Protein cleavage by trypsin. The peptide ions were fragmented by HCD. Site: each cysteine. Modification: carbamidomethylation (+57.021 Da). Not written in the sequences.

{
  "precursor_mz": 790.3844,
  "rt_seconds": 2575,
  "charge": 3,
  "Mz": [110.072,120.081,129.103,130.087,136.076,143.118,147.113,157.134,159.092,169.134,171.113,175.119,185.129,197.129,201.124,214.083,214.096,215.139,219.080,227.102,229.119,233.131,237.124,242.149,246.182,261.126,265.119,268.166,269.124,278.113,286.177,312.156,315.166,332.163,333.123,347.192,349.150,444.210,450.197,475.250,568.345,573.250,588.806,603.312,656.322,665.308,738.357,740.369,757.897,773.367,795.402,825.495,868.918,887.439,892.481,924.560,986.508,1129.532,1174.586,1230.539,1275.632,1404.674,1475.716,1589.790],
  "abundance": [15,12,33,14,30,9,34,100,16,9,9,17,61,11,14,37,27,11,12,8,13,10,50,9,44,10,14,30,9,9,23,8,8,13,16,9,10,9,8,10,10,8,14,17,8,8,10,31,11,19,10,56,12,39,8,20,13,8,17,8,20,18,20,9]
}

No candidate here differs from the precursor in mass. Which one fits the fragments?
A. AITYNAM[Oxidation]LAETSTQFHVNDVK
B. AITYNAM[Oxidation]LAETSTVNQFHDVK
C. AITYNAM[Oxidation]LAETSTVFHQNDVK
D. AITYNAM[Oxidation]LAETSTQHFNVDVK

The answer is C.

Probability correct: 0.99
Peaks accounted for: y1 147.113, y2 246.182, y4 475.250, y5 603.312, y6 740.369, y7 887.439, y8 986.508, y10 1174.586, y11 1275.632, y12 1404.674, y13 1475.716, y13(2+) 738.357, b2 185.129, b3 286.177, y1-H2O 129.103, y1-NH3 130.087, b3-H2O 268.166, a2 157.134, internal IT-H2O 197.129, internal TV 201.124, internal IT 215.139, internal AM[Oxidation] 219.080, internal M[Oxidation]L-CO 233.131, internal TY-CO 237.124, internal M[Oxidation]L 261.126, internal TY 265.119, internal YN 278.113, internal AM[Oxidation]L 332.163, internal NAM[Oxidation] 333.123, internal YNA 349.150, internal TYNA 450.197, imm H 110.072, imm F 120.081, imm Y 136.076